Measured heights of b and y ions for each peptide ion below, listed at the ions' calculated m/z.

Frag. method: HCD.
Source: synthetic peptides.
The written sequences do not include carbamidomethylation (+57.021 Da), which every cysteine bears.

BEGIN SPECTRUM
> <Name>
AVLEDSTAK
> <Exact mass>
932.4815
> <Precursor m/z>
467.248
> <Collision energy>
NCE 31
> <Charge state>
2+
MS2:
147.113: I = 4 y1
171.113: I = 37 b2
218.150: I = 7 y2
284.197: I = 3 b3
319.198: I = 6 y3
382.195: I = 6 y7(2+)
406.230: I = 17 y4
413.239: I = 1 b4
431.729: I = 1 y8(2+)
521.257: I = 30 y5
650.299: I = 46 y6
763.383: I = 100 y7
862.452: I = 2 y8
END SPECTRUM

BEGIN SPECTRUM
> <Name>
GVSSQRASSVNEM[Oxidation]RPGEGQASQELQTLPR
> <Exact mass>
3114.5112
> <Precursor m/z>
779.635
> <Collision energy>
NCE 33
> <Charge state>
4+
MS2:
157.097: I = 23 b2
175.119: I = 23 y1
244.129: I = 5 b3
272.172: I = 86 y2
385.256: I = 31 y3
486.303: I = 91 y4
614.362: I = 100 y5
658.641: I = 10 b19(3+)
675.309: I = 8 b13(2+)
682.320: I = 10 b20(3+)
711.331: I = 7 b21(3+)
727.446: I = 79 y6
753.360: I = 21 b14(2+)
773.390: I = 14 b8
856.489: I = 69 y7
860.422: I = 19 b9
894.918: I = 17 b17(2+)
923.429: I = 24 b18(2+)
959.490: I = 13 b10
984.547: I = 29 y8
987.148: I = 8 y27(3+)
987.458: I = 76 b19(2+)
1022.977: I = 38 b20(2+)
1066.493: I = 26 b21(2+)
1071.579: I = 22 y9
1130.522: I = 14 b22(2+)
1142.616: I = 9 y10
1195.043: I = 39 b23(2+)
1251.586: I = 11 b24(2+)
END SPECTRUM

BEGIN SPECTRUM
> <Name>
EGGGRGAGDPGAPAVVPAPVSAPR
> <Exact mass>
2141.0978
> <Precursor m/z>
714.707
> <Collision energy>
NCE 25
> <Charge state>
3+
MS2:
172.108: I = 1 y3(2+)
175.119: I = 1 y1
187.071: I = 1 b2
272.172: I = 1 y2
301.114: I = 1 b4
313.685: I = 17 y6(2+)
343.209: I = 1 y3
349.203: I = 1 y7(2+)
379.165: I = 1 b9(2+)
397.730: I = 30 y8(2+)
427.691: I = 1 b10(2+)
430.241: I = 2 y4
447.264: I = 9 y9(2+)
456.202: I = 5 b11(2+)
457.215: I = 1 b5
491.720: I = 18 b12(2+)
514.237: I = 1 b6
529.309: I = 1 y5
540.247: I = 11 b13(2+)
575.765: I = 43 b14(2+)
580.843: I = 24 y12(2+)
585.274: I = 1 b7
625.300: I = 36 b15(2+)
626.362: I = 8 y6
642.295: I = 1 b8
674.834: I = 13 b16(2+)
693.399: I = 1 y15(2+)
697.399: I = 3 y7
723.360: I = 1 b17(2+)
757.322: I = 14 b9
758.879: I = 1 b18(2+)
794.452: I = 100 y8
854.375: I = 1 b10
893.520: I = 12 y9
911.397: I = 2 b11
982.434: I = 34 b12
992.589: I = 5 y10
1063.626: I = 2 y11
1150.524: I = 3 b14
1160.679: I = 4 y12
1249.592: I = 3 b15
1348.660: I = 6 b16
1516.750: I = 1 b18
END SPECTRUM

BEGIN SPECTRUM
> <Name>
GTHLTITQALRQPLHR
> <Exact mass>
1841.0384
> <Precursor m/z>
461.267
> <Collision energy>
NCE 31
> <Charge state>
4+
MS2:
159.076: I = 2 b2
175.119: I = 39 y1
261.661: I = 16 y4(2+)
296.135: I = 12 b3
312.178: I = 18 y2
312.179: I = 18 b6(2+)
362.703: I = 4 b7(2+)
403.741: I = 4 y6(2+)
409.219: I = 10 b4
425.262: I = 8 y3
460.283: I = 26 y7(2+)
495.801: I = 100 y8(2+)
510.267: I = 33 b5
522.315: I = 83 y4
559.831: I = 99 y9(2+)
610.355: I = 58 y10(2+)
623.351: I = 13 b6
650.373: I = 18 y5
660.873: I = 3 b12(2+)
666.897: I = 3 y11(2+)
717.420: I = 6 y12(2+)
END SPECTRUM

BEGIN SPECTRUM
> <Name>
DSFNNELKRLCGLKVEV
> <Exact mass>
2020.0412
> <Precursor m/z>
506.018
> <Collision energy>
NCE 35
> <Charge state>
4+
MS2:
118.086: I = 27 y1
203.066: I = 22 b2
247.129: I = 6 y2
322.703: I = 4 y6(2+)
438.936: I = 3 y11(3+)
474.292: I = 3 y4
519.964: I = 17 y13(3+)
537.310: I = 15 y9(2+)
557.979: I = 52 y14(3+)
601.358: I = 12 y10(2+)
607.001: I = 39 y15(3+)
636.012: I = 8 y16(3+)
644.398: I = 100 y6
657.900: I = 14 y11(2+)
722.421: I = 16 y12(2+)
779.443: I = 16 y13(2+)
836.464: I = 11 y14(2+)
END SPECTRUM

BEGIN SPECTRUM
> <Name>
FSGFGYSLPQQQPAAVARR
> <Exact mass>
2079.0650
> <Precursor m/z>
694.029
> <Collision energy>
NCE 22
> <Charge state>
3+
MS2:
175.119: I = 1 y1
235.108: I = 21 b2
251.166: I = 1 y4(2+)
292.129: I = 11 b3
370.730: I = 3 y7(2+)
434.759: I = 1 y8(2+)
439.198: I = 11 b4
496.219: I = 5 b5
498.789: I = 1 y9(2+)
562.818: I = 1 y10(2+)
611.344: I = 62 y11(2+)
659.282: I = 7 b6
667.886: I = 18 y12(2+)
711.402: I = 68 y13(2+)
740.453: I = 1 y7
746.314: I = 2 b7
792.934: I = 30 y14(2+)
821.445: I = 100 y15(2+)
859.398: I = 3 b8
894.979: I = 16 y16(2+)
923.490: I = 51 y17(2+)
967.006: I = 17 y18(2+)
END SPECTRUM

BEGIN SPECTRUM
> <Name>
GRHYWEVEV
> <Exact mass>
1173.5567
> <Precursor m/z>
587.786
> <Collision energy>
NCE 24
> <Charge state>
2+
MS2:
118.086: I = 3 y1
247.129: I = 12 y2
346.197: I = 7 y3
350.669: I = 3 b5(2+)
415.191: I = 28 b6(2+)
464.725: I = 44 b7(2+)
475.240: I = 3 y4
514.252: I = 6 b4
529.246: I = 100 b8(2+)
661.319: I = 4 y5
700.331: I = 12 b5
829.374: I = 24 b6
928.442: I = 41 b7
1057.485: I = 8 b8
END SPECTRUM

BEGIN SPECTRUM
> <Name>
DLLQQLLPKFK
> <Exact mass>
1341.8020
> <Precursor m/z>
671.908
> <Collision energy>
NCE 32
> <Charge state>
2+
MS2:
147.113: I = 9 y1
229.118: I = 38 b2
294.181: I = 21 y2
342.202: I = 11 b3
422.276: I = 5 y3
437.281: I = 1 y7(2+)
470.261: I = 9 b4
501.311: I = 12 y8(2+)
519.329: I = 100 y4
557.853: I = 18 y9(2+)
598.320: I = 8 b5
614.395: I = 9 y10(2+)
632.413: I = 25 y5
711.404: I = 12 b6
745.497: I = 24 y6
824.488: I = 6 b7
873.556: I = 33 y7
1001.614: I = 26 y8
1114.698: I = 9 y9
1196.704: I = 1 b10
END SPECTRUM

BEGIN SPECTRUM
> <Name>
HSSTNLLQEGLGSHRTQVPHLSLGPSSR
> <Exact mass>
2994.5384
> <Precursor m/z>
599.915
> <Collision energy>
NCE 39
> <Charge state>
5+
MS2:
175.119: I = 20 y1
223.622: I = 2 y4(2+)
225.098: I = 30 b2
262.151: I = 2 y2
264.114: I = 4 b5(2+)
312.130: I = 5 b3
320.656: I = 5 b6(2+)
349.183: I = 2 y3
352.190: I = 1 y7(2+)
377.198: I = 2 b7(2+)
413.178: I = 12 b4
446.236: I = 16 y4
477.262: I = 13 y9(2+)
503.257: I = 40 y5
525.788: I = 18 y10(2+)
527.221: I = 100 b5
605.991: I = 2 y17(3+)
616.341: I = 23 y6
640.305: I = 84 b6
649.333: I = 2 b18(3+)
662.692: I = 6 y19(3+)
703.373: I = 76 y7
705.707: I = 4 y20(3+)
748.393: I = 4 y21(3+)
753.389: I = 11 b7
767.926: I = 3 y14(2+)
816.457: I = 48 y8
836.456: I = 3 y15(2+)
881.448: I = 2 b8
908.482: I = 16 y17(2+)
953.500: I = 14 y27(3+)
953.516: I = 14 y9
993.535: I = 11 y19(2+)
1050.569: I = 26 y10
1058.056: I = 3 y20(2+)
1067.512: I = 2 b10
END SPECTRUM

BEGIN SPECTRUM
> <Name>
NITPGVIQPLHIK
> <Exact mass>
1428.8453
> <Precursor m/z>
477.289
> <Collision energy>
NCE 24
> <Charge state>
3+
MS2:
147.113: I = 4 y1
228.134: I = 24 b2
260.197: I = 3 y2
304.200: I = 6 y5(2+)
329.182: I = 9 b3
368.229: I = 3 y6(2+)
397.256: I = 4 y3
424.771: I = 4 y7(2+)
474.305: I = 1 y8(2+)
483.256: I = 2 b5
502.816: I = 5 y9(2+)
510.340: I = 1 y4
551.343: I = 73 y10(2+)
582.325: I = 15 b6
601.866: I = 100 y11(2+)
607.393: I = 54 y5
642.377: I = 1 b12(2+)
658.408: I = 1 y12(2+)
695.409: I = 3 b7
735.451: I = 8 y6
823.467: I = 1 b8
848.535: I = 13 y7
947.604: I = 1 y8
1004.625: I = 5 y9
1101.678: I = 1 y10
END SPECTRUM

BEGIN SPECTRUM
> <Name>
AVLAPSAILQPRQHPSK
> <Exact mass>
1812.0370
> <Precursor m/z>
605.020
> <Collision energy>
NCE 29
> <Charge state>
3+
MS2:
147.113: I = 7 y1
171.113: I = 18 b2
234.145: I = 1 y2
284.197: I = 26 b3
331.198: I = 10 y3
355.234: I = 7 b4
602.352: I = 3 y10(2+)
637.870: I = 4 y11(2+)
681.386: I = 9 y12(2+)
729.912: I = 100 y13(2+)
765.431: I = 29 y14(2+)
821.973: I = 33 y15(2+)
849.469: I = 8 y7
977.528: I = 3 y8
1090.612: I = 4 y9
END SPECTRUM